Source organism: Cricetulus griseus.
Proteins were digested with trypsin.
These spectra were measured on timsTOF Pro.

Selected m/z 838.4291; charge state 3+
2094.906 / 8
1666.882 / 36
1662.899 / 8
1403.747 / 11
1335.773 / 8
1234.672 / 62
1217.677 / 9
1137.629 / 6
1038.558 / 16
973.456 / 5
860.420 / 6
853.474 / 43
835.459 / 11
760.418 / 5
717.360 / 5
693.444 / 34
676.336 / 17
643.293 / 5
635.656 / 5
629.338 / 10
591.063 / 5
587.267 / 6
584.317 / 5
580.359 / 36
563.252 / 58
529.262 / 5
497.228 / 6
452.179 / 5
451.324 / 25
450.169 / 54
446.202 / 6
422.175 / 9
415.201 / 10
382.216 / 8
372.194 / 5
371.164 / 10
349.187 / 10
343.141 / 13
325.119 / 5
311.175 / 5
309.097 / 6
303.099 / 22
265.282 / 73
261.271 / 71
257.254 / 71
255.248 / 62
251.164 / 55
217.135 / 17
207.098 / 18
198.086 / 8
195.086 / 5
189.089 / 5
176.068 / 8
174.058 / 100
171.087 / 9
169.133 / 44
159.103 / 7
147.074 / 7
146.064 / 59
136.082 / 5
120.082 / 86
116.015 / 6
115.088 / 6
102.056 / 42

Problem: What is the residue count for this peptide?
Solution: Residue count: 19.

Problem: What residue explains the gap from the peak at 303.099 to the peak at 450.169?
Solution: The match is phenylalanine (F): gap 147.070, residue mass 147.068.

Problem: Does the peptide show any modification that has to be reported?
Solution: Yes, it carries acetylation on the N-terminus, carbamidomethylation on C16 and a TMTpro tag on K19.

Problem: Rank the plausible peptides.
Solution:
1. [Acetyl]-MEFLLGNPFSTPVGQC[Carbamidomethyl]LEK[TMTpro] (99%)

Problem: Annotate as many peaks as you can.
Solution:
| m/z | ion |
|---|---|
| 102.056 | imm. E |
| 120.082 | imm. F |
| 146.064 | a1 |
| 174.058 | b1 |
| 303.099 | b2 |
| 422.175 | a3 |
| 446.202 | int NPFS |
| 450.169 | b3 |
| 451.324 | y1 |
| 563.252 | b4 |
| 580.359 | y2 |
| 676.336 | b5 |
| 693.444 | y3 |
| 835.459 | y4-H2O |
| 853.474 | y4 |
| 1038.558 | y6 |
| 1137.629 | y7 |
| 1234.672 | y8 |
| 1666.882 | y12 |

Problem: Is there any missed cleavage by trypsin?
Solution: None were missed.